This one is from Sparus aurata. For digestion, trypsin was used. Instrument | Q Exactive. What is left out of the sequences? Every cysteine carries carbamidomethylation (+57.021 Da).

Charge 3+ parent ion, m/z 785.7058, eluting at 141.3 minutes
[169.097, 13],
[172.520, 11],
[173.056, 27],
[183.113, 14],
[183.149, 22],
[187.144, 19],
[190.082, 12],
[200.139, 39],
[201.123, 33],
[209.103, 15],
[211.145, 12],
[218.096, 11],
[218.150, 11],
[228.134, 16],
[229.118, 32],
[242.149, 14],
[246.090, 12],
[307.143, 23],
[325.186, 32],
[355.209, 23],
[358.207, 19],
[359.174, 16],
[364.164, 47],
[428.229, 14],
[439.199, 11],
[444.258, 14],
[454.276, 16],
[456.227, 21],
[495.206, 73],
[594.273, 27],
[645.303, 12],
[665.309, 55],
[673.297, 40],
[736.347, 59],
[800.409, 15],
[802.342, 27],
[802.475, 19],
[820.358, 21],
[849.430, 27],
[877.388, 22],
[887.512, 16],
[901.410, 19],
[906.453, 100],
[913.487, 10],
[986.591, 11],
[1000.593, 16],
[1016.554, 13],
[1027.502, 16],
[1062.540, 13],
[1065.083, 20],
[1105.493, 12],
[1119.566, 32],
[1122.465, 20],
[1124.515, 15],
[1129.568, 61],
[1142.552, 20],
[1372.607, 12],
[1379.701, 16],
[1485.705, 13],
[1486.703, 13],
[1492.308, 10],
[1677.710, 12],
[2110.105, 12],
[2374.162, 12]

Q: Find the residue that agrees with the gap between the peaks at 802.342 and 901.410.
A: The gap equals 99.068 and corresponds to valine (V), which has a residue mass of 99.068.

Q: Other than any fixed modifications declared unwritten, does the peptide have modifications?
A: No modifications to list.

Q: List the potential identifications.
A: VEPGSTCAVFGMGGVGLAAVMGCK, probability 0.99

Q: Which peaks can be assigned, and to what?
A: 201.123 [a2], 229.118 [b2], 242.149 [int. GLA], 246.090 [int. GMG], 307.143 [y2], 359.174 [int. AVMG], 364.164 [y3], 495.206 [y4], 594.273 [y5], 665.309 [y6], 736.347 [y7], 802.342 [b8], 849.430 [y8], 901.410 [b9], 906.453 [y9], 1062.540 [y11], 1105.493 [b11], 1119.566 [y12]
Likely co-fragmented peptide: NLPAVLQQIHLPIVDEQICR (3+), giving 228.134 [b2], 325.186 [b3], 820.358 [y6], 1129.568 [y9], 1379.701 [y11]